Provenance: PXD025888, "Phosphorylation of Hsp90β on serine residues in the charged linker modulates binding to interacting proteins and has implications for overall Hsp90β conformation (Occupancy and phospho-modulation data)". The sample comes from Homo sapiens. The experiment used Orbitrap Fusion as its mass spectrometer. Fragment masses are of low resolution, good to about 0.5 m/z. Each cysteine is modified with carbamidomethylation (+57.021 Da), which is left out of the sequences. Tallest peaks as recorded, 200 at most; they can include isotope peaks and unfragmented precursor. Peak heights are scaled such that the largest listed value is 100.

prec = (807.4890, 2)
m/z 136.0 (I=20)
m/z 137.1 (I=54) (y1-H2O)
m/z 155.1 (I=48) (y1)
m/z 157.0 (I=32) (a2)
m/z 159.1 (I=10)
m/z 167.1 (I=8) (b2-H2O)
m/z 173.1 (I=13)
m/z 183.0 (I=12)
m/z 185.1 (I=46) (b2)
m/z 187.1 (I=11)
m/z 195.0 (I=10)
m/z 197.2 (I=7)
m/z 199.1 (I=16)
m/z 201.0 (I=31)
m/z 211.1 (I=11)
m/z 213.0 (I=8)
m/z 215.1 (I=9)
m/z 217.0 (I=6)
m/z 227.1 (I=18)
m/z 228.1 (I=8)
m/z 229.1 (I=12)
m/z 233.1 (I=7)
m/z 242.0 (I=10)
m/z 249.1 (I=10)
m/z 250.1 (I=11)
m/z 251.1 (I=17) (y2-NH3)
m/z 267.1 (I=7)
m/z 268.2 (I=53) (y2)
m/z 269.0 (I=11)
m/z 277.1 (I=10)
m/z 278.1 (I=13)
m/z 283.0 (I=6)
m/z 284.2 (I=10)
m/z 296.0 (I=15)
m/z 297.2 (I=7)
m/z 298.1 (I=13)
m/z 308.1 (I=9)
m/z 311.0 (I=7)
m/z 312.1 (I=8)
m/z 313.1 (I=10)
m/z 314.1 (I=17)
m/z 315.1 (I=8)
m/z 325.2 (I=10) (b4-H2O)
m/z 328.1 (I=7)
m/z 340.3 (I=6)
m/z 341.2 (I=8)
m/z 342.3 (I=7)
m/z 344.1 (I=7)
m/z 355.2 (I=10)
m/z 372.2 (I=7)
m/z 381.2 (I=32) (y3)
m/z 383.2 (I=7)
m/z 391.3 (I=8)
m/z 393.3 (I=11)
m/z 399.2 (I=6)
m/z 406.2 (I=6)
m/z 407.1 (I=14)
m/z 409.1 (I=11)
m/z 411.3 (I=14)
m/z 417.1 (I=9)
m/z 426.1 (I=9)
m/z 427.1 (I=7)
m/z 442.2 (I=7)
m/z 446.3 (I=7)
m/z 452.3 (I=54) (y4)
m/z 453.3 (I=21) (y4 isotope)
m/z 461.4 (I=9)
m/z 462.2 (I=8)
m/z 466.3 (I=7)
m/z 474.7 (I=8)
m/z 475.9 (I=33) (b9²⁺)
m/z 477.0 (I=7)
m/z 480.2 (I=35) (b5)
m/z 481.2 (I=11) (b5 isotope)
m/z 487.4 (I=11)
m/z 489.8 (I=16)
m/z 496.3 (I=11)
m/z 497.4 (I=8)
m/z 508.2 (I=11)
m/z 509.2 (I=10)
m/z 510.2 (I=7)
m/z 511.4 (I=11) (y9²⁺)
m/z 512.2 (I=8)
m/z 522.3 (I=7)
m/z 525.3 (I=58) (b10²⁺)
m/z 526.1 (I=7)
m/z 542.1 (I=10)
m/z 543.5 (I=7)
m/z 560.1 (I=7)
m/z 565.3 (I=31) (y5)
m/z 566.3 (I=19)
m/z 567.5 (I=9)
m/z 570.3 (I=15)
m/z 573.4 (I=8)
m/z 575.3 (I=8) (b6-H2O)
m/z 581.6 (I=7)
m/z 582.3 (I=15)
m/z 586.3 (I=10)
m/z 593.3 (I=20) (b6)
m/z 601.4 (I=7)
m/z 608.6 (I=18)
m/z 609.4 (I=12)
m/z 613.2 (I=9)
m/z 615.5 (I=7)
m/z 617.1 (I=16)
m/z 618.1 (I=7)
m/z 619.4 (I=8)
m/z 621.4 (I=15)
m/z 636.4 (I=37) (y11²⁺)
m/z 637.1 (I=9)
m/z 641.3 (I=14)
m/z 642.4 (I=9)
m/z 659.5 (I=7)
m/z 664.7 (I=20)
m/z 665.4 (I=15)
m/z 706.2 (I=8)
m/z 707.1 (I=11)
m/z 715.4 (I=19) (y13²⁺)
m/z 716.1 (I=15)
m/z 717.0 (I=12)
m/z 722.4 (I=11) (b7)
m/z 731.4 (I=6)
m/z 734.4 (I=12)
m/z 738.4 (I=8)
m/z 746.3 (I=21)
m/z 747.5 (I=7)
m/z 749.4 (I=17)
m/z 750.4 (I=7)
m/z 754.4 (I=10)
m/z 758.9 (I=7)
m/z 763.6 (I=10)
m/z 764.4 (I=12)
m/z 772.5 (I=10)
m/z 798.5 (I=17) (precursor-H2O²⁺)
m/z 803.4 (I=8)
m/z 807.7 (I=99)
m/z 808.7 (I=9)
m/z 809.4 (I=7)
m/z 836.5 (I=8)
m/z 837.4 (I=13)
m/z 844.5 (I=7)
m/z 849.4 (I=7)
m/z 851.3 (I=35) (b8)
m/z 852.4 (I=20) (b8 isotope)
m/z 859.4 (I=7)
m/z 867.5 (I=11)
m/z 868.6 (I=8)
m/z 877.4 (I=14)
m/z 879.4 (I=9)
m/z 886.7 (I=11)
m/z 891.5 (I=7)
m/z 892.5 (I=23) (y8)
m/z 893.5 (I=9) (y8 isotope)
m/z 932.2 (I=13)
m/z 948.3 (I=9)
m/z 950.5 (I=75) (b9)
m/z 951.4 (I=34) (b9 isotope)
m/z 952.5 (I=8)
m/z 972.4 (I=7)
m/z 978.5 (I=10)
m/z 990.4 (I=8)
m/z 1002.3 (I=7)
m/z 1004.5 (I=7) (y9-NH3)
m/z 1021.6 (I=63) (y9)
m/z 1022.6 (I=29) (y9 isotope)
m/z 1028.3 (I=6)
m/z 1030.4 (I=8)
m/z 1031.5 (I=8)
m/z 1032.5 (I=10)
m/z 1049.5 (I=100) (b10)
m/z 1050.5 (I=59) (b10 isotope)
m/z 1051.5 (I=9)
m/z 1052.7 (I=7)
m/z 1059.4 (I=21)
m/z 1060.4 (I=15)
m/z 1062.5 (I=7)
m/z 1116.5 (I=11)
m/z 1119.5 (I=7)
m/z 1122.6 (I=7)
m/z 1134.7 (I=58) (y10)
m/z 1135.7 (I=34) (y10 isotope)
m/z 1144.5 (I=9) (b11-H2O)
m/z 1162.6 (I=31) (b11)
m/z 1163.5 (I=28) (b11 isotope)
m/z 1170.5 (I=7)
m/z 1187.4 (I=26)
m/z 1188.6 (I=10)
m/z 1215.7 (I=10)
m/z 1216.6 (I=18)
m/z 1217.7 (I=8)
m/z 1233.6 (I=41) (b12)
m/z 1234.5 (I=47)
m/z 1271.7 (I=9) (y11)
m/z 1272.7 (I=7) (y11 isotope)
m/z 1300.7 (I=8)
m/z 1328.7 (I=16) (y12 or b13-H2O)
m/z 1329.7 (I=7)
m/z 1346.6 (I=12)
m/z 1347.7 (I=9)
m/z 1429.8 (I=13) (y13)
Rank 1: ALTGHLEEVVLALLK[Label:13C(6)15N(2)] (0.99)
Modified residues: a heavy SILAC label on K15 | Precursor error: -0.6 ppm | Share of listed intensity explained: 44% | Bonds covered: 12 of 14 | Protein: Annexin A1 (ANXA1, P04083) | Protein positions: 99-113 | Organism: Homo sapiens | Stretches of unproven order: A1-L2, T3-G4